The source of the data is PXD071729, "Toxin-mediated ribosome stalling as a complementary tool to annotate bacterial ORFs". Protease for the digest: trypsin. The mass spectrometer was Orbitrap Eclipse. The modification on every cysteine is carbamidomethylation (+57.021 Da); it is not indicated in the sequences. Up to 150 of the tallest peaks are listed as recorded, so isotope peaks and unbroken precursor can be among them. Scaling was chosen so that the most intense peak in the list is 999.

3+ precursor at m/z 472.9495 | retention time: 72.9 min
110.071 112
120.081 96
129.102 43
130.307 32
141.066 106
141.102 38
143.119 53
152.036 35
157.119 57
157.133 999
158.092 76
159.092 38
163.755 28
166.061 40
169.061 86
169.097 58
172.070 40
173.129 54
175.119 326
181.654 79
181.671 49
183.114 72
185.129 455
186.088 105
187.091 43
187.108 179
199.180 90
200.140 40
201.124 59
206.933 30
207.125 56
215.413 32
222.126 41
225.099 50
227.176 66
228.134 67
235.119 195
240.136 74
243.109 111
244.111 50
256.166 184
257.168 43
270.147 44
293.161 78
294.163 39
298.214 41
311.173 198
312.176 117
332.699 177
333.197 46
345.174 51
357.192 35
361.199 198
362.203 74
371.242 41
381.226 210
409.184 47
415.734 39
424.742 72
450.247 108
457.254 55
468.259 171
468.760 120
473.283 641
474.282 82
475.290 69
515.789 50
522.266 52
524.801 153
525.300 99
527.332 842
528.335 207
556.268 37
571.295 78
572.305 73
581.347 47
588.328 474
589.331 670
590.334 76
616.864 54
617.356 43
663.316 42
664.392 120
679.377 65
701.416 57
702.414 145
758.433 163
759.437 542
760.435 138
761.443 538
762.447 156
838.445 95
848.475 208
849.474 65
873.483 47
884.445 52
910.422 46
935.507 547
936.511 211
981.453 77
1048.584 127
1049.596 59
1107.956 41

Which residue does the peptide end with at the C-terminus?
R, that is, arginine.

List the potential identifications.
AIALISSPHPAALR, very high, 99%

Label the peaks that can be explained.
a2 = 157.133; y5 = 527.332; y9 = 935.507; y7 = 761.443; b2 = 185.129; y1 = 175.119; y9 isotope = 936.511; y7++ = 381.226; y8 = 848.475; y5 isotope = 528.335; internal PH = 235.119; b3 = 256.166; y6++ = 332.699; y9++ = 468.259; y7 isotope = 762.447; y10++ = 524.801; y10 = 1048.584; y6 = 664.392; y9++ isotope = 468.760; H immonium = 110.071; y10++ isotope = 525.300; internal LI-CO = 199.180; y1-NH3 = 158.092; internal PAA = 240.136; y8++ = 424.742; internal IS-H2O = 183.114; internal LI = 227.176; y8 isotope = 849.474; y10 isotope = 1049.596; internal IS = 201.124; internal PA = 169.097; internal PH-CO = 207.125; y12++ = 616.864; internal IS-CO = 173.129; y10-H2O++ = 515.789; y11++ = 581.347; internal SSPH = 409.184; b3 isotope = 257.168; internal IAL = 298.214; y8-H2O++ = 415.734; internal PA-CO = 141.102
Likely co-fragmented peptide: ANGINLWR [z=2] - b2 = 186.088; b3 = 243.109; y2 = 361.199; y3 = 474.282; y4 = 588.328; y5 = 701.416; y6 = 758.433